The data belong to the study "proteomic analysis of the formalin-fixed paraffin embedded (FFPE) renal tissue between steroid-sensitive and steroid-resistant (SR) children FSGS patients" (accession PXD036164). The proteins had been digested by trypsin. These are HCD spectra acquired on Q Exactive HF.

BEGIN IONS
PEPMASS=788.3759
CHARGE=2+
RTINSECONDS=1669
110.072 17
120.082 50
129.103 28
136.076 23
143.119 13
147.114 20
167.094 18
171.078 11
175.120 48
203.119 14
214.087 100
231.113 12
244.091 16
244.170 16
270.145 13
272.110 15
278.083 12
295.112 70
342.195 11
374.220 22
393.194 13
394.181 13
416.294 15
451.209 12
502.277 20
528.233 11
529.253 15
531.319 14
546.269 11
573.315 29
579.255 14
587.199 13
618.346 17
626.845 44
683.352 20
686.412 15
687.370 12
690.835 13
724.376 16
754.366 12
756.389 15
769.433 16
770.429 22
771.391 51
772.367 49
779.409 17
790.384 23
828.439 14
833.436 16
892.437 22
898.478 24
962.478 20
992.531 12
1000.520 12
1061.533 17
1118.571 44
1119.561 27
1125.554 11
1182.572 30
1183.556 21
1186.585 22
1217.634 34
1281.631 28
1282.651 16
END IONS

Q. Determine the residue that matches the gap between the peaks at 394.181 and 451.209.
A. The gap amounts to 57.028; the matching residue is glycine (G) at residue mass 57.021.

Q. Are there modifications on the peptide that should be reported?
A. Affirmative: oxidation on M2 and oxidation on M7.

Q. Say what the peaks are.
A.
m/z 175.120: y1+ +R
m/z 374.220: y3+ +AQ
m/z 502.277: y4+ +Q
m/z 573.315: y5+ +A
m/z 686.412: y6+ +L
m/z 833.436: y7+ +M[Oxidation]
m/z 962.478: y8+ +E
m/z 1125.554: y9+ +Y
m/z 1182.572: y10+ +G
m/z 1281.631: y11+ +V
m/z 295.112: b2+ +FM[Oxidation]
m/z 394.181: b3+ +V
m/z 451.209: b4+ +G
m/z 769.433: y7-CH4SO+
m/z 898.478: y8-CH4SO+
m/z 1118.571: y10-CH4SO+
m/z 1217.634: y11-CH4SO+
m/z 231.113: b2-CH4SO+
m/z 120.082: imm(F)
m/z 136.076: imm(Y)

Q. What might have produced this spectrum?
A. FM[Oxidation]VGYEM[Oxidation]LAQAQR
Chance of being right: 0.99